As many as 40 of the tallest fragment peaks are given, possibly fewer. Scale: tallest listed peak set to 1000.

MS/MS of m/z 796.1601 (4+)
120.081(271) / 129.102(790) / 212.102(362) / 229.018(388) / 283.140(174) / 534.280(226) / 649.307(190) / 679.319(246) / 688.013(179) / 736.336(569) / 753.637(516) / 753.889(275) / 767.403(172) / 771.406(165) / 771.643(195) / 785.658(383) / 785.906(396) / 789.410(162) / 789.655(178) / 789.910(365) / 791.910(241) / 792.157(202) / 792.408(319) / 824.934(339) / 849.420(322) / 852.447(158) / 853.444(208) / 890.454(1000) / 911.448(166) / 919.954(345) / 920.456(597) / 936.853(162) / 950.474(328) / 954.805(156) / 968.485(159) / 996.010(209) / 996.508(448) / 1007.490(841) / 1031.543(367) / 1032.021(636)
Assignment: KKVADALTNAVAHVDDMPNALSALSDLHAH[+57.0215]
Estimated confidence: 0.20
Also possible: KKVADALTNAVAHVDDMPNALSALSDLH[+57.0215]AH - 0.20
Precursor neutral mass: 3180.611 Da
Peak assignments, taking the likeliest candidate: y(4) 534.280; y(5) 649.307; y(6) 736.336; y(7) 849.420; y(8) 920.456; y(9) 1007.490; b(2)++ 129.102; b(16)++ 824.934; b(17)++ 890.454; b(19)++ 996.010; b(20)+++ 688.013; internal PN 212.102; internal PNA 283.140; b(19)++ isotope 996.508

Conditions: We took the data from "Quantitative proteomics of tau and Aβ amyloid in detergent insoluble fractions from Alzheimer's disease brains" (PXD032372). The analysed material came from Homo sapiens. Sample details: material: frontal cortex; clinical group: Alzheimer's disease. Enzyme: Lys-N. Instrument: Orbitrap Eclipse (fragmentation by HCD).